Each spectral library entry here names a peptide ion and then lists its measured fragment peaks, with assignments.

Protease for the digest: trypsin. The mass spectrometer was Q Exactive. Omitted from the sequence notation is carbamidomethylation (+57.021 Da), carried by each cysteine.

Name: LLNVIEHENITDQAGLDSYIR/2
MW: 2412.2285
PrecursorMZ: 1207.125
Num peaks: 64
175.1189 6 y_1
186.1243 5 internal NV-CO
198.8265 8
199.1807 5 a_2
214.1189 3 internal NV
227.1757 8 b_2
249.0986 2 internal EH-H2O
267.1094 2 internal EH
327.2028 7 internal LNV
341.2191 27 b_3
380.1934 2 internal IEH
387.7466 6
412.2926 10 a_4
440.2877 18 b_4
456.2480 2 internal NVIE
538.2989 45 y_4
552.3033 2
553.3750 1 b_5
569.3322 2
595.2848 2
623.2810 2
653.3257 3 y_5
766.4108 2 y_6
791.4797 3 a_7
819.4734 10 b_7
823.4326 10 y_7
835.4323 3
839.3596 2
894.4733 12 y_8
920.5216 1 a_8
930.9370 3 y_16++
948.5172 12 b_8
1004.5171 4 y_9-H2O
1005.5106 12 y_9-NH3
1022.5295 46 y_9
1062.5598 11 b_9
1137.5520 17 y_10
1156.5503 2
1175.6445 12 b_10
1190.6089 2
1198.6177 6 p-NH3++
1238.6033 44 y_11
1351.6854 16 y_12
1391.7250 9 b_12
1448.7029 6 y_13-NH3
1465.7292 39 y_13
1519.7767 2 b_13
1550.8522 5
1551.0975 4
1576.7579 8 y_14-H2O
1594.7693 39 y_14
1714.7964 2 y_15-NH3
1731.8286 61 y_15
1761.9153 2
1841.8400 6
1842.8849 10
1843.8602 2 y_16-NH3
1860.8733 50 y_16
1874.9069 3
1875.9264 7
1972.9557 8
1973.9482 11 y_17
2396.2090 14
2413.2388 100 p
Chance of being right: 99%

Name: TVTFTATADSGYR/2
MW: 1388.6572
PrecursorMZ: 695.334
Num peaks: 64
101.0693 13
112.0871 1 Imm-R-NH3
120.0806 15 Imm-F
129.1022 5
136.0752 7 Imm-Y
145.0968 3 internal TA-CO
155.0813 2 internal TA-H2O
155.1174 3
158.0919 4 y_1-NH3
169.0963 2
173.0931 5 internal TA
173.1281 100 a_2
175.1186 14 y_1
176.1059 4
183.1129 3 b_2-H2O
187.1435 22
193.0963 2
201.1230 44 b_2
203.1185 3
215.1384 44
221.1277 41 internal TF-CO
231.1129 6 internal TF-H2O
249.1225 15 internal TF
255.2057 6
256.1276 3
258.1442 2
266.1486 2
269.1857 2
284.1599 18 b_3-H2O
302.1716 10 b_3
314.1499 2
314.2068 17
321.1549 3 y_2-NH3
332.1596 7 internal TFT-H2O
350.1702 4 internal TFT
378.1754 2 y_3-NH3
390.2088 32
395.2042 4 y_3
403.2368 2
415.1950 1
465.2071 4 y_4-NH3
473.2258 2
482.2346 57 y_4
505.2353 4
580.2357 2 y_5-NH3
597.2648 11 y_5
668.2979 15 y_6
679.2964 6
750.3282 7
769.3445 37 y_7
822.3649 3 y_8-H2O
840.3799 37 y_8
847.3865 28
897.4001 3
923.4167 6 y_9-H2O
926.4238 3
941.4336 62 y_9
944.4432 75
946.4392 4
1075.4830 4
1088.4930 17 y_10
1145.5211 3
1171.5300 4 y_11-H2O
1189.5413 41 y_11
Chance of being right: 99%

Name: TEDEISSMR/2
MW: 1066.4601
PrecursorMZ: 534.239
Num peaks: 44
101.0712 9
102.0553 21 Imm-E
104.0538 4 Imm-M
110.0719 27
112.1454 13
120.0811 11
129.1028 56
136.0757 7
140.0709 48
141.0659 8
143.1176 5
147.1126 6
158.0812 6
158.0930 22 y_1-NH3
166.9234 5
168.0654 25
171.1129 11
175.1192 30 y_1
185.0920 22
201.1231 8 internal IS
202.6971 5
203.1028 92 a_2
226.1184 5
227.0662 6 internal ED-H2O
231.0973 42 b_2
239.0949 7
245.0775 18 internal ED
258.1461 7
289.1341 10 y_2-NH3
328.1149 5 b_3-H2O
346.1245 23 b_3
366.1801 7
384.5520 7
393.1910 7 y_3
395.9987 6
463.1981 9 y_4-NH3
480.2232 72 y_4
559.3188 7
593.3099 45 y_5
704.3436 9 y_6-H2O
722.3574 46 y_6
837.3803 100 y_7
838.3719 29
942.4506 8
Chance of being right: 99%

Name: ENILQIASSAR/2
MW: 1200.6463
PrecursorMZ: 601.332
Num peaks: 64
84.0454 10 Imm-E-H2O
84.0814 4
86.0973 50 Imm-L/I
101.0717 5 Imm-Q
102.0556 7 a_1
120.0815 7
129.1029 6
157.0613 4
158.0929 5 y_1-NH3
166.0982 4
167.0822 15
175.1193 18 y_1
184.1088 10
199.0716 4
199.1818 3
214.1012 16
215.1398 4
216.0987 3 a_2
226.0829 27 b_2-H2O
227.0670 4 b_2-NH3
228.0985 4
232.1122 4
242.0964 7
242.1503 10 internal LQ
243.0804 4
243.1346 3
244.0934 57 b_2
294.1451 8
311.1400 3
311.1720 21
316.1627 4 y_3-NH3
329.1828 3 a_3
330.1121 3
333.1893 4 y_3
339.1671 19 b_3-H2O
355.2356 4 internal ILQ
357.1777 18 b_3
357.6987 3 y_7-H2O++
381.1234 5
399.1346 6
403.1949 3 y_4-NH3
420.2215 18 y_4
434.2419 4
451.2676 8
452.2512 4 b_4-H2O
470.1720 5
474.2332 5 y_5-NH3
491.2586 48 y_5
598.3366 32
604.3433 68 y_6
697.4059 23
714.3911 6 y_7-H2O
715.3781 17 y_7-NH3
732.4020 100 y_7
768.4426 19
828.4628 5 y_8-NH3
845.4855 92 y_8
855.4733 20
942.5063 73
958.5710 22 y_9
960.4977 4
1073.5525 8
1083.5818 4
1183.5942 18
Chance of being right: 99%

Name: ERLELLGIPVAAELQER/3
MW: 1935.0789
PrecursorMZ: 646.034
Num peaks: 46
101.0708 4 Imm-Q
104.1023 4
110.0718 4
115.0861 7
120.0810 50
129.1018 21
136.0750 15
141.6512 4
143.1169 6
147.1113 10
159.0915 4
169.1333 59 internal PV-CO
173.0916 6
175.1190 19 y_1
187.0543 5
197.1274 27 internal PV
219.1488 8
256.0920 6
268.1650 10 internal GIP
304.1613 5 y_2
315.1768 7
442.3371 8
506.7694 6 y_9++
511.2504 6 b_4-NH3
528.2761 6 b_4
537.0856 6
545.3002 7 y_4
572.9377 6
641.3553 10 b_5
674.3400 12 y_5
703.2500 6
745.3825 16 y_6
807.4347 8
811.4650 100 b_7
816.4152 77 y_7
896.5535 65 a_8
906.5047 8
915.4879 14 y_8
916.4799 7
924.5488 33 b_8
953.4246 7
1012.5402 71 y_9
1104.5315 6
1134.1880 8
1158.1409 7
1315.8809 6
Chance of being right: 99%